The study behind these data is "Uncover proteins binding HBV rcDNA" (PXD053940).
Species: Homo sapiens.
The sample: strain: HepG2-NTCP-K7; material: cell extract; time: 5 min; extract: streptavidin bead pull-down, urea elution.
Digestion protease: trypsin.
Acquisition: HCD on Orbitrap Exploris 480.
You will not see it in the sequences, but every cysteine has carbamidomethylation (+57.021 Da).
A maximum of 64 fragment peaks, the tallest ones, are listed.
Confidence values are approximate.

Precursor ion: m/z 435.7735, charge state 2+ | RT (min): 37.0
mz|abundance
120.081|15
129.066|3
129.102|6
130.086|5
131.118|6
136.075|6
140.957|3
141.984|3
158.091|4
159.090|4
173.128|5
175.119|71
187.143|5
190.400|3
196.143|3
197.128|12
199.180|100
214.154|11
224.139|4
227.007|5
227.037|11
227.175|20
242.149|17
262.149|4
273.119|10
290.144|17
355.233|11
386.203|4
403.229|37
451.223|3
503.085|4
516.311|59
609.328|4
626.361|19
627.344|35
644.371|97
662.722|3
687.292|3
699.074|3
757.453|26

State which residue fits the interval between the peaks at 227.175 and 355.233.
The spacing comes out at 128.058. That corresponds to glutamine (Q), residue mass 128.059.

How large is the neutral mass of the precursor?
869.532 Da = 2 × (m/z − 1.00728).

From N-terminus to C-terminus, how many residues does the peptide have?
It contains 7 residues.

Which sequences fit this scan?
LLQIIDR
P(correct): 99%
Other possibilities: -

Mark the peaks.
175.119 y1; 290.144 y2; 403.229 y3; 516.311 y4; 644.371 y5; 757.453 y6; 227.175 b2; 355.233 b3; 158.091 y1-NH3; 273.119 y2-NH3; 386.203 y3-NH3; 626.361 y5-H2O; 627.344 y5-NH3; 199.180 a2; 214.154 LQ-CO internal; 242.149 LQ internal

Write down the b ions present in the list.
b2 and b3.